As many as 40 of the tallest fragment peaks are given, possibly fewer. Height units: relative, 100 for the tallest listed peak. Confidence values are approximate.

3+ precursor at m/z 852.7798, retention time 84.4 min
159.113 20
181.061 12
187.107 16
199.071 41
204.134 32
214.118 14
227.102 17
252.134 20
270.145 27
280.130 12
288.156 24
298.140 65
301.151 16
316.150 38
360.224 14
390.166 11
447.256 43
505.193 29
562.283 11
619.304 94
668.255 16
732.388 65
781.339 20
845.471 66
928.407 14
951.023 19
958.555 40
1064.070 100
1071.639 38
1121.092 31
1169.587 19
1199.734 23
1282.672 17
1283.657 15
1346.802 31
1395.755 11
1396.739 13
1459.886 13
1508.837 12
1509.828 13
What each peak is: 204.13 y2; 360.22 y4; 447.26 y5; 562.28 y6; 619.30 y7; 732.39 y8; 845.47 y9; 958.56 y10; 1071.64 y11; 1199.73 y12; 1346.80 y13; 1459.89 y14; 951.02 y17(2+); 1064.07 y19(2+); 1121.09 y20(2+); 316.15 b3; 187.11 y2-NH3; 301.15 y7-H2O(2+); 199.07 b2-H2O; 298.14 b3-H2O; 288.16 a3; 214.12 internal VN; 227.10 internal PE; 390.17 internal PEY; 505.19 internal PEYD; 668.26 internal PEYDY; 781.34 internal PEYDYL
Sequence: [+42.0106]-SSVNPEYDYLFKLLLIGDSGVGK, probability 0.99
Modified residues: acetylation on the N-terminus | Molecular formula: C118H182N26O37 | Theoretical neutral mass: 2555.3159 Da | Error: +0.6 ppm | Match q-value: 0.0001 | From protein: FI01544p (Rab1, O18332) | Order taken from the database: S1-V3, P5-E6, Y7-Y9, G20-V21, G22-K23

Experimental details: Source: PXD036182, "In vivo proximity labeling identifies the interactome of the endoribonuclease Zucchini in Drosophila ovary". This one is from Drosophila melanogaster. Digested with trypsin. Fragment spectra were generated by HCD and measured on Orbitrap Eclipse.